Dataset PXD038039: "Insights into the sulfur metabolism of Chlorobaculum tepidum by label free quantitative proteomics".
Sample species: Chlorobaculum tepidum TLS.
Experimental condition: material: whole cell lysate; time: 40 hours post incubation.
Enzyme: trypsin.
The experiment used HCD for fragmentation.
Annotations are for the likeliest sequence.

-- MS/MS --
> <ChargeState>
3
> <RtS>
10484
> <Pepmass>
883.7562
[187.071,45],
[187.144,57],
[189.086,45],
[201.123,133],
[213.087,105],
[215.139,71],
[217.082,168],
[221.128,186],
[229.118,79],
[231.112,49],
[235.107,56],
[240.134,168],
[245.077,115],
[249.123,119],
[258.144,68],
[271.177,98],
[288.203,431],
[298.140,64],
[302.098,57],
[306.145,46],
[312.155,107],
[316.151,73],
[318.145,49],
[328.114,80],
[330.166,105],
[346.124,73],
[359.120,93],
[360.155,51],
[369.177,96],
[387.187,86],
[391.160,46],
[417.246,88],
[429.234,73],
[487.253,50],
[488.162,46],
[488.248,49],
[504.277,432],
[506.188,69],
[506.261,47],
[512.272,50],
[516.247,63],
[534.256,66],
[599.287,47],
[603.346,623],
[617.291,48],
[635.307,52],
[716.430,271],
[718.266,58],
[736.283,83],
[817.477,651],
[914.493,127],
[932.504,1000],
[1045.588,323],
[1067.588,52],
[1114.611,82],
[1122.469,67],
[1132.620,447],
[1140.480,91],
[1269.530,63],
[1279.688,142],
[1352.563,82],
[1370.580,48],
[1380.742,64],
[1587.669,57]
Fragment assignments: y2 +IR (288.203), y3 +E (417.246), y4 +S (504.277), y5 +V (603.346), y6 +L (716.430), y7 +T (817.477), y8 +D (932.504), y9 +I (1045.588), y10 +S (1132.620), y11 +F (1279.688), y12 +T (1380.742), b2 +EK (258.144), b3 +E (387.187), b4 +F (534.256), b5 +T (635.307), b10 (1140.480), b11 +E (1269.530), b12 +T (1370.580), y2-NH3 (271.177), y4-NH3 (487.253), y8-H2O (914.493), y10-H2O (1114.611), b2-H2O (240.134), b3-H2O (369.177), b4-H2O (516.247), b5-H2O (617.291), b10-H2O (1122.469), b12-H2O (1352.563), a4 (506.261), internal-GE (187.071), internal-TL-CO (187.144), internal-DT-CO (189.086), internal-SI (201.123), internal-TL (215.139), internal-DT (217.082), internal-FT-CO (221.128), internal-ID (229.118), internal-FT-H2O (231.112), internal-FS (235.107), internal-ED (245.077), internal-FT (249.123), internal-SID-H2O (298.140), internal-GED (302.098), internal-TFG (306.145), internal-IDT-H2O (312.155), internal-SID (316.151), internal-DET-H2O (328.114), internal-IDT (330.166), internal-DET (346.124), internal-GGED (359.120), internal-FGGE (391.160), internal-DTLV (429.234)
Likeliest peptide: EKEFTFGGEDETFSIDTLVSEIR
ID confidence: very strong
Not ruled out: -
Theoretical neutral mass: 2648.2494 Da
Mass error: -1.0 ppm
Bond coverage: 16 of 22
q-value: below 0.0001
Source protein: CRISPR-associated protein, CT1975 family (CT1975, Q8KB23)
Organism: Chlorobaculum tepidum
Neutral mass: 2648.247 Da